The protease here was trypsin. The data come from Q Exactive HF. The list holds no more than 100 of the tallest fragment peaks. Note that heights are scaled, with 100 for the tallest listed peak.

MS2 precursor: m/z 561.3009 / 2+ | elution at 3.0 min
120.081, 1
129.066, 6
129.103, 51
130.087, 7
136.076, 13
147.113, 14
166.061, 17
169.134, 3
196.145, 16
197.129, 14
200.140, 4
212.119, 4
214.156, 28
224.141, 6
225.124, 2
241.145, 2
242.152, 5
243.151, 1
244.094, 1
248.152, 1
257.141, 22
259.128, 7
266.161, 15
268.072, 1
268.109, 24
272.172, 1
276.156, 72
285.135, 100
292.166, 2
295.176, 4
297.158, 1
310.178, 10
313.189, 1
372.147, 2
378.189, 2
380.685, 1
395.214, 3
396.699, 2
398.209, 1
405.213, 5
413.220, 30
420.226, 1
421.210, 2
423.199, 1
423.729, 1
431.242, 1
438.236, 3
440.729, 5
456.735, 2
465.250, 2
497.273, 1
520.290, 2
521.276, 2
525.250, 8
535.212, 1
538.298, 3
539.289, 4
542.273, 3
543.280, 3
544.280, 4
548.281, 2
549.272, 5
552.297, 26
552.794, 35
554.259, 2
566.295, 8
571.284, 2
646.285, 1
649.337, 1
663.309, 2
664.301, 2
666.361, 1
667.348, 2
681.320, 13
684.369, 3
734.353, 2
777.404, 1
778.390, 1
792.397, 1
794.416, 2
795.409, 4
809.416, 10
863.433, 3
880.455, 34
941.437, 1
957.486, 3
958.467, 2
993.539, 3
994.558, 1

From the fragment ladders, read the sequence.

The precursor at m/z 561.3009 with charge 2+ has a neutral mass of 1120.587 Da.

The y ions, taken from the C-terminus, build up from water plus a proton (19.018):
y1 147.113: +128.095 = K
y2 310.178: +163.065 = Y
y3 438.236: +128.058 = Q
y4 566.295: +128.059 = Q
y5 681.320: +115.025 = D
y6 809.416: +128.096 = K
y7 880.455: +71.039 = A
y8 993.539: +113.084 = L/I
Gap between the last y ion and the whole peptide (MH+): 128.06 = Q

Series: b; read from: N-terminus; start: a proton (1.007):
b2 242.152: +241.145 = maybe L/I + Q; order not shown
b3 313.189: +71.037 = A
b 684.369: +371.180 = an unread stretch
From the last b ion to the whole peptide (MH+ - H2O): 419.21 = an unread stretch

Spectrum assigned to QIAKDQQYK (calc. 1120.588 Da). The masses do not tell L from I, so that choice is not read from the ladders.

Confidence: secure, 99%
Identified fragments:
147.113  y1
310.178  y2
438.236  y3
566.295  y4
681.320  y5
809.416  y6
405.213  y6^2+
880.455  y7
440.729  y7^2+
993.539  y8
497.273  y8^2+
242.152  b2
313.189  b3
684.369  b6
129.103  y1-H2O
130.087  y1-NH3
292.166  y2-H2O
420.226  y3-H2O
421.210  y3-NH3
548.281  y4-H2O
549.272  y4-NH3
663.309  y5-H2O
664.301  y5-NH3
792.397  y6-NH3
396.699  y6-NH3^2+
863.433  y7-NH3
224.141  b2-H2O
225.124  b2-NH3
295.176  b3-H2O
538.298  b5-H2O
539.289  b5-NH3
666.361  b6-H2O
667.348  b6-NH3
794.416  b7-H2O
795.409  b7-NH3
957.486  b8-H2O
958.467  b8-NH3
214.156  a2
552.297  prec-H2O^2+
552.794  prec-NH3^2+
535.212  int(DQQY)
136.076  Y immonium